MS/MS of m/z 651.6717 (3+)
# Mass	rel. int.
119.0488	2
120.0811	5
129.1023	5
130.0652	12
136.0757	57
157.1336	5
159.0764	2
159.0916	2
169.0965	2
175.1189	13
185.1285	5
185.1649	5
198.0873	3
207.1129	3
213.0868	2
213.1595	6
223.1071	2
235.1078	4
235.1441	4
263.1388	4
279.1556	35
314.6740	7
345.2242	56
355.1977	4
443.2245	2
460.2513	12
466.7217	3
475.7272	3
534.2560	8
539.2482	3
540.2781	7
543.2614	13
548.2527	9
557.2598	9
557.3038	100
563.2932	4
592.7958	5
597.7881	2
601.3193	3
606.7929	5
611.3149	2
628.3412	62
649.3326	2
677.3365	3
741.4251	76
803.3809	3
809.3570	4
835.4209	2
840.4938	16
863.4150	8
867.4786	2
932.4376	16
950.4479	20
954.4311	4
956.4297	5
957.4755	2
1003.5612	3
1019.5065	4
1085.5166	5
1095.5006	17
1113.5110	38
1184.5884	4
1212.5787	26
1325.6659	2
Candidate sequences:
#1 TGLGPHGGWSYVLAPDGIR [99%]
Modified residues: none; Precursor mass error: +1.4 ppm; Cleavages seen: 12 of 18; Protein match: Ribosomal protein l2 (A0A0F7SVE6); Organism: Phaffia rhodozyma; Neutral mass: 1951.993 Da; Residues whose order the peaks leave open: T1-G2, L3-H6, G17-I18
Fragment ions:
  136.08 immonium Y
  157.13 int LA-CO
  159.08 b2
  159.09 immonium W
  169.10 int AP
  175.12 y1
  185.13 int LA
  185.16 int VL-CO
  213.09 int PD
  213.16 int VL
  235.14 int YV-CO
  263.14 int YV
  279.16 y5++
  314.67 y6++
  345.22 y3
  443.22 y4-NH3
  460.25 y4
  466.72 b10-H2O++
  475.73 b10++
  540.28 y5-NH3
  548.25 b11-H2O++
  557.26 b11++
  557.30 y5
  563.29 b6
  597.79 b12-H2O++
  606.79 b12++
  611.31 y6-NH3
  628.34 y6
  677.34 b8
  741.43 y7
  835.42 a9
  840.49 y8
  863.42 b9
  932.44 b10-H2O
  950.45 b10
  1003.56 y9
  1085.52 a11
  1095.50 b11-H2O
  1113.51 b11
  1184.59 a12
  1212.58 b12
  1325.67 b13

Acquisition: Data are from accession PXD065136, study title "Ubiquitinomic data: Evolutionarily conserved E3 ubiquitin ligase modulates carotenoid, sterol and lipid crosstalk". Sample organism: Phaffia rhodozyma. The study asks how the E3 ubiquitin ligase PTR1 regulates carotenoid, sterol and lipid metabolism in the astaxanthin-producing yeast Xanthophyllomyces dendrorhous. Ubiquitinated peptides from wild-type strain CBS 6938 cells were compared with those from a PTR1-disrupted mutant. Experimental condition: strain: CBS 6938; genotype: wild type; material: cells; time: 12 h culture; extract: K-ε-GG ubiquitin remnant peptide enrichment. The digesting enzyme was trypsin. Spectra were acquired by HCD fragmentation; the instrument was Q Exactive HF-X.